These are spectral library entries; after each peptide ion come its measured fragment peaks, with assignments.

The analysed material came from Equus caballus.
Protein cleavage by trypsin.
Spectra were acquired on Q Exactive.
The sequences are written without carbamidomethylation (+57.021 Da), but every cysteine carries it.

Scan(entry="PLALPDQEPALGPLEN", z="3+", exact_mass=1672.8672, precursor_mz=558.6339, ions=[(101.072, 125, "immonium Q"), (102.056, 310, "immonium E"), (110.072, 196), (116.035, 42, "y1-NH3"), (120.081, 237), (127.087, 284), (129.103, 332), (133.061, 999, "y1"), (136.076, 851), (141.103, 79), (147.113, 102), (155.082, 300), (156.078, 199), (157.098, 205), (169.098, 198), (170.097, 315), (171.113, 45), (183.150, 401, "a2"), (185.165, 131), (197.129, 78), (211.145, 544, "b2"), (213.087, 144), (213.161, 159), (223.108, 110), (226.083, 85), (226.123, 138), (227.067, 312), (231.098, 110), (234.145, 45), (239.140, 76), (241.083, 87), (243.118, 127), (243.135, 451), (244.093, 281, "y2-H2O"), (247.130, 238), (253.119, 96), (256.166, 461), (262.104, 106, "y2"), (268.166, 161, "internal LGP"), (271.145, 175), (281.130, 166), (282.182, 759, "b3"), (289.119, 163), (292.131, 68), (299.140, 93), (320.125, 73), (339.204, 116, "internal PALG"), (340.188, 111, "internal PLE"), (341.147, 198, "internal PDQ"), (367.272, 193, "a4"), (395.266, 361, "b4"), (397.209, 88, "internal ALPD"), (446.194, 74), (470.191, 182, "internal PDQE"), (502.325, 377), (521.347, 116), (607.348, 82, "b6"), (810.433, 72, "y8"), (864.448, 166, "b8"), (1032.538, 84, "b10")])
Confidence: 99%

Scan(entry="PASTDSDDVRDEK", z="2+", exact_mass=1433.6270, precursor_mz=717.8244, ions=[(141.103, 999, "a2"), (169.098, 854, "b2"), (256.130, 224, "b3"), (258.146, 164, "y2-H2O"), (276.157, 130, "y2"), (449.897, 65), (472.206, 113, "b5"), (518.260, 115), (633.779, 131, "y11++"), (646.355, 499, "y5"), (761.383, 143, "y6"), (963.440, 354, "y8"), (1078.475, 224, "y9"), (1179.524, 227, "y10"), (1266.552, 424, "y11"), (1337.583, 317, "y12")])
Confidence: 99%